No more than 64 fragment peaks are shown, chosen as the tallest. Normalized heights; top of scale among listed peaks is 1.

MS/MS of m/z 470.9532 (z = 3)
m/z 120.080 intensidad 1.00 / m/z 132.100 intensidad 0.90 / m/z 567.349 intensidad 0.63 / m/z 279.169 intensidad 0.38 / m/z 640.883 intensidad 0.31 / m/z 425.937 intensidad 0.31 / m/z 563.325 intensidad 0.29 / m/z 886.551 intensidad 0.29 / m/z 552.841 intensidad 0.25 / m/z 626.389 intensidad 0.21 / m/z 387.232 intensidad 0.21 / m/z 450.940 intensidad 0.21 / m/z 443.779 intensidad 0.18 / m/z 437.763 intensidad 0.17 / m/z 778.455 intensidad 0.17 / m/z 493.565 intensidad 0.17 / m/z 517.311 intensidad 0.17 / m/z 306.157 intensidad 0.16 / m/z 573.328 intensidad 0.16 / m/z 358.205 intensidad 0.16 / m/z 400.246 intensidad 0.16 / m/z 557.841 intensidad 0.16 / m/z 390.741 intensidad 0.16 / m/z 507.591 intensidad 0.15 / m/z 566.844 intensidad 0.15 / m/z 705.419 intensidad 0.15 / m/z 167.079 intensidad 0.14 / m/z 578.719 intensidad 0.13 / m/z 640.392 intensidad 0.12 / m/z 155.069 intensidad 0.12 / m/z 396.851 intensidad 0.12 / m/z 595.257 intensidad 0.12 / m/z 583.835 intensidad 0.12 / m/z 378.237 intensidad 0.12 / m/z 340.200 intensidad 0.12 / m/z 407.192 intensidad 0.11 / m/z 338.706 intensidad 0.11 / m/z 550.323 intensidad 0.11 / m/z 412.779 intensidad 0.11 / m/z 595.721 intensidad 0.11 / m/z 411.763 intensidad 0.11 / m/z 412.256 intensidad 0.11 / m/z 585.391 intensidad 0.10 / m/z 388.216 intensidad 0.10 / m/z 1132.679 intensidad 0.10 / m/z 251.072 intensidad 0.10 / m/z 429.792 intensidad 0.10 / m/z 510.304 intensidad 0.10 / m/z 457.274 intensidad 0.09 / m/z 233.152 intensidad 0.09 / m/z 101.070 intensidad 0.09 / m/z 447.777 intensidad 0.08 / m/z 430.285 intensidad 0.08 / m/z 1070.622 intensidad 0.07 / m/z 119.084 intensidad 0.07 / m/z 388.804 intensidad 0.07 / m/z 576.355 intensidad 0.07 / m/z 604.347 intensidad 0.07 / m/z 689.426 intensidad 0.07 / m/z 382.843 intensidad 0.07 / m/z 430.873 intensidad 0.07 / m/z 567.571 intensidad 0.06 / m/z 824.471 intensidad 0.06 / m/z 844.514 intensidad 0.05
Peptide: KHPSLIPLFVFI (firm, 99%)
Chemical formula: C72H111N15O14; Calculated mass: 1409.8435 Da; Backbone bonds with an ion: 7 of 11; Protein: Cytochrome c oxidase subunit NDUFA4 (NDUFA4, O00483); Organism: Homo sapiens; Measured neutral mass: 1409.838 Da; Order not fixed by the main ion series: K1-L5
Explained peaks: Imm-F (120.080), y1 (132.100), y2 (279.169), b6²⁺ (338.706), y3 (378.237), b7²⁺ (387.232), b8²⁺ (443.779), b9²⁺ (517.311), b10-H2O²⁺ (557.841), b5 (563.325), b10²⁺ (566.844), PLFVF internal (604.347), b11²⁺ (640.392), b8 (886.551), b10 (1132.679)

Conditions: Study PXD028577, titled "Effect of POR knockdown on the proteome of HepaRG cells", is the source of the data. Derived from Homo sapiens. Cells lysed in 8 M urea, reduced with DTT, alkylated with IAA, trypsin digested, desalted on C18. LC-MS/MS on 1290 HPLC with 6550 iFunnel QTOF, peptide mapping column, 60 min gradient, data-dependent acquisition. Conditions of this sample: strain: HepaRG; material: differentiated HepaRG cells. Protease: trypsin. Data were collected on 6550 iFunnel Q-TOF LC/MS.